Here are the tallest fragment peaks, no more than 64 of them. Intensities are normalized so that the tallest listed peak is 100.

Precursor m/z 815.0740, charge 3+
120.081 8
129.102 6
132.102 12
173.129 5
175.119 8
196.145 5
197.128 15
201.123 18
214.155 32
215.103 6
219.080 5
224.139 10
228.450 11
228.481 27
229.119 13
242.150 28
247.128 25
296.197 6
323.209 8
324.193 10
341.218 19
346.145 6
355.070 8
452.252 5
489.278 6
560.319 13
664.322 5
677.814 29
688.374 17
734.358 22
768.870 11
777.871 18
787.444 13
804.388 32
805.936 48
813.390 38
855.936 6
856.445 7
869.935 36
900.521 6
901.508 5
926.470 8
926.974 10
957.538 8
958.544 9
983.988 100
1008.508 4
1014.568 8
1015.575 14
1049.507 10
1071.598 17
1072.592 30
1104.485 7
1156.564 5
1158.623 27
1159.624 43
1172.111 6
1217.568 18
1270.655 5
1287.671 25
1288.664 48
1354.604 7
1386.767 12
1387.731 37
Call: SSREEEVASELHLSALLDMVDI
Est. probability: 0.99
Next best: none
Calculated monoisotopic mass: 2442.1948 Da | Matched intensity: 38% | Cleavages seen: 12 of 21 | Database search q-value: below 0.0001 | Protein's organism: Homo sapiens
Peak assignments:
120.081 8 ?
129.102 6 ?
132.102 12 y1+
173.129 5 ?
175.119 8 ?
196.145 5 ?
197.128 15 ?
201.123 18 ?
214.155 32 ?
215.103 6 ?
219.080 5 ?
224.139 10 ?
228.450 11 ?
228.481 27 ?
229.119 13 y2-H2O+
242.150 28 ?
247.128 25 y2+
296.197 6 ?
323.209 8 ?
324.193 10 ?
341.218 19 ?
346.145 6 internal DMV
355.070 8 ?
452.252 5 ?
489.278 6 ?
560.319 13 ?
664.322 5 ?
677.814 29 b12++
688.374 17 ?
734.358 22 b13++
768.870 11 b14-H2O++
777.871 18 b14++
787.444 13 ?
804.388 32 b15-H2O++
805.936 48 ?
813.390 38 b15++
855.936 6 ?
856.445 7 ?
869.935 36 b16++
900.521 6 ?
901.508 5 ?
926.470 8 b17++
926.974 10 b17++ iso1
957.538 8 ?
958.544 9 ?
983.988 100 b18++
1008.508 4 ?
1014.568 8 ?
1015.575 14 ?
1049.507 10 b19++
1071.598 17 ?
1072.592 30 ?
1104.485 7 b10+
1156.564 5 b21++
1158.623 27 ?
1159.624 43 ?
1172.111 6 ?
1217.568 18 b11+
1270.655 5 ?
1287.671 25 ?
1288.664 48 ?
1354.604 7 b12+
1386.767 12 ?
1387.731 37 ?

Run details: Organism: Homo sapiens. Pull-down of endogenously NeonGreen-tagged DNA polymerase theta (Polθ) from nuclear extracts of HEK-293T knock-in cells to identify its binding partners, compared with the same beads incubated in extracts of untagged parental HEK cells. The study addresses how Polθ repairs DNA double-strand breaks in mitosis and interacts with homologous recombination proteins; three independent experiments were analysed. Experimental condition: strain: HEK-293T; material: nuclear extract; extract: mNeonGreen-Trap immunoprecipitation. Digestion was done with trypsin. Instrument: Orbitrap Exploris 480 (fragmentation by HCD).